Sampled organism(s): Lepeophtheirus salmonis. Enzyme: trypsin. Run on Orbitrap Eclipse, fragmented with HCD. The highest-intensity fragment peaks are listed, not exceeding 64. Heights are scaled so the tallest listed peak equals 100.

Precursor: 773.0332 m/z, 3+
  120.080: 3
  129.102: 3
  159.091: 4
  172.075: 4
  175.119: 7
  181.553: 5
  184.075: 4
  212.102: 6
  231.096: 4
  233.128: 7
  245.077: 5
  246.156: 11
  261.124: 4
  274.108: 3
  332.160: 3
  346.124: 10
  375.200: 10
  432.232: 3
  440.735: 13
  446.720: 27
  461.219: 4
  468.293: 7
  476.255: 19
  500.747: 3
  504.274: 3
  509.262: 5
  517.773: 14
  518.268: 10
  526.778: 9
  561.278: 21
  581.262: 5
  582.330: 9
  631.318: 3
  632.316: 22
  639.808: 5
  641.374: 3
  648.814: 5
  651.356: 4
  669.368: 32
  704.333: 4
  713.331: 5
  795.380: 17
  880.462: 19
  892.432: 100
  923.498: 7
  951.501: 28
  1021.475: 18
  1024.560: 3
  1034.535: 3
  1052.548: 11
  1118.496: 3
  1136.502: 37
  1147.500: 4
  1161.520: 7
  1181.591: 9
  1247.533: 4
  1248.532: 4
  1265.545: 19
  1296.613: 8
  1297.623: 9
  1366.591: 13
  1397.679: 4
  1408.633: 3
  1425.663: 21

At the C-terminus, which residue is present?
R = arginine.

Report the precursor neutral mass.
Applying (m/z − 1.00728) × 3 yields 2316.078 Da.

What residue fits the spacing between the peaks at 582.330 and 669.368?
The distance between the peaks is 87.038, which fits the residue mass of serine (S), 87.032.

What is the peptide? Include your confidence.
1. RPTINSPNATEDEPYAWEAR (confidence 0.99)

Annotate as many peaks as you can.
159.09 = immonium W, 175.12 = y1+, 212.10 = int. PN, 231.10 = int. TE, 233.13 = int. PY-CO, 245.08 = int. ED, 246.16 = y2+, 261.12 = int. PY, 332.16 = int. PYA, 346.12 = int. TED, 375.20 = y3+, 440.74 = b8++, 446.72 = y7++, 468.29 = b4+, 476.26 = b9++, 517.77 = b10-H2O++, 518.27 = b10-NH3++, 526.78 = b10++, 561.28 = y4+, 582.33 = b5+, 632.32 = y5+, 639.81 = b12-H2O++, 641.37 = a6+, 648.81 = b12++, 651.36 = b6-H2O+, 669.37 = b6+, 704.33 = b13-H2O++, 713.33 = b13++, 795.38 = y6+, 880.46 = b8+, 892.43 = y7+, 951.50 = b9+, 1021.48 = y8+, 1024.56 = a10+, 1034.54 = b10-H2O+, 1052.55 = b10+, 1118.50 = y9-H2O+, 1136.50 = y9+, 1181.59 = b11+, 1247.53 = y10-H2O+, 1248.53 = y10-H2O+ M+1, 1265.55 = y10+, 1296.61 = b12+, 1297.62 = b12+ M+1, 1366.59 = y11+, 1408.63 = b13-NH3+, 1425.66 = b13+

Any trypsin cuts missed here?
No, none.